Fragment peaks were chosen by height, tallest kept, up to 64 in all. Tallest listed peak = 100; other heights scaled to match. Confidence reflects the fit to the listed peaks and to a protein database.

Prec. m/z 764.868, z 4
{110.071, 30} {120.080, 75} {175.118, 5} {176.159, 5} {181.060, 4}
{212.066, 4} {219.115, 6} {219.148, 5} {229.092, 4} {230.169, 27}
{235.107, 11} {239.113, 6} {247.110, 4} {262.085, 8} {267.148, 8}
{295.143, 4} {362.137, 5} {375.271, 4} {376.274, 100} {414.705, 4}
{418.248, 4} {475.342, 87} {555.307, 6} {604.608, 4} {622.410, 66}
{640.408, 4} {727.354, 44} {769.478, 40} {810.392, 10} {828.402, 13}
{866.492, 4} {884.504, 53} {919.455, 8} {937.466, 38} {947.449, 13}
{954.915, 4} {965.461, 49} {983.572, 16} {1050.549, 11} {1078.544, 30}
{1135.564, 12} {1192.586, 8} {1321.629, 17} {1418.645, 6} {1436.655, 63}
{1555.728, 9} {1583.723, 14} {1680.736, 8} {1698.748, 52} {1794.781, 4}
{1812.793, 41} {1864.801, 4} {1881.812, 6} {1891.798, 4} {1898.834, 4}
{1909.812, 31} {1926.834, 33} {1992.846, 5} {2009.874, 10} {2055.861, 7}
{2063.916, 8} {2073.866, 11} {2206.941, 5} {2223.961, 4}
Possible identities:
1. (+229.16)-STHGDTHLGGEDFDNNM(+15.99)VDFFVK(+229.16) (99%)
PTMs: a TMT 6/10/11-plex tag on the N-terminus, oxidation on M17 and a TMT 6/10/11-plex tag on K23
Formula: C128[13C]8H200N32[15N]2O44S
Calculated mass: 3055.4387 Da
Intensity explained: 93%
Bonds covered: 20 of 22
Species: Nematostella vectensis
Annotation:
mz,ion
110.071,imm H
120.080,imm F
219.115,internal-M(+15.99)V-CO
229.092,internal-NN
230.169,tag ion
239.113,internal-TH
247.110,internal-M(+15.99)V
262.085,internal-NM(+15.99)
267.148,internal-FF-CO
295.143,internal-FF
362.137,internal-M(+15.99)VD
376.274,y1+
414.705,b6++
418.248,b2+
475.342,y2+
555.307,b3+
622.410,y3+
727.354,b5+
769.478,y4+
810.392,b6-H2O+
828.402,b6+
866.492,y5-H2O+
884.504,y5+
937.466,a7+
947.449,b7-H2O+
954.915,b16-H2O++
965.461,b7+
983.572,y6+
1050.549,a8+
1078.544,b8+
1135.564,b9+
1192.586,b10+
1321.629,b11+
1418.645,b12-H2O+
1436.655,b12+
1555.728,a13+
1583.723,b13+
1680.736,b14-H2O+
1698.748,b14+
1794.781,b15-H2O+
1812.793,b15+
1898.834,a16+
1909.812,b16-NH3+
1926.834,b16+
2009.874,b17-CH4SO+
2055.861,b17-H2O+
2073.866,b17+
2223.961,b19-CH4SO+

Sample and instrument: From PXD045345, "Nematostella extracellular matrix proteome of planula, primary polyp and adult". Sample origin: Nematostella vectensis. Sample details: material: decellularized mesoglea (extracellular matrix). Digestion protease: trypsin. Run on Q Exactive.